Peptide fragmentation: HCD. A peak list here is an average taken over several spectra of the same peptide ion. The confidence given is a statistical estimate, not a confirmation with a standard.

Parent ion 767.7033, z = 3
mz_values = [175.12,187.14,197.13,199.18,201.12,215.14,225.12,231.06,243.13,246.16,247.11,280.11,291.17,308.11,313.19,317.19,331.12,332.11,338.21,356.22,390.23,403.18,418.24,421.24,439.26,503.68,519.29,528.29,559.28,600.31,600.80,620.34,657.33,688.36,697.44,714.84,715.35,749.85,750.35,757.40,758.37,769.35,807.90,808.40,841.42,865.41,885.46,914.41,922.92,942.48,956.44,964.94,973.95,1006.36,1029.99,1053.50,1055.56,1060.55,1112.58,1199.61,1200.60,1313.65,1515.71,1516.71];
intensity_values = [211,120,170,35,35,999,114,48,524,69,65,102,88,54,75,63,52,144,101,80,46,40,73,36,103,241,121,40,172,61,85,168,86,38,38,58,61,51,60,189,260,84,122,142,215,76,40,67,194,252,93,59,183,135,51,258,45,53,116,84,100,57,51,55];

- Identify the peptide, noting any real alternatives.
  EILTN(+0.98)DVSDNSGLGQHTTTAAR
Est. probability: 0.99

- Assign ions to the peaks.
  175.12: y1
215.14: a2
225.12: b2-H2O
231.06: N(+0.98)D internal
243.13: b2
246.16: y2
317.19: y3
332.11: TN(+0.98)D internal
338.21: b3-H2O
356.22: b3
418.24: y4
439.26: b4-H2O
519.29: y5
600.31: y12 2+
600.80: y12 2+ isotope
620.34: y6
657.33: y13 2+
714.84: y14 2+
715.35: y14 2+ isotope
749.85: y15-NH3 2+
750.35: y15-NH3 2+ isotope
757.40: y7
758.37: y15 2+
807.90: y16 2+
808.40: y16 2+ isotope
865.41: y17 2+
885.46: y8
914.41: y18-NH3 2+
922.92: y18 2+
942.48: y9
964.94: y19-NH3 2+
1029.99: y20 2+
1055.56: y10
1112.58: y11
1199.61: y12
1200.60: y12 isotope
1313.65: y13
1515.71: y15
1516.71: y15 isotope

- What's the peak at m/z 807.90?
  Identity of m/z 807.90: y16 2+ - the last 16 residues (VSDNSGLGQHTTTAAR), charge 2+.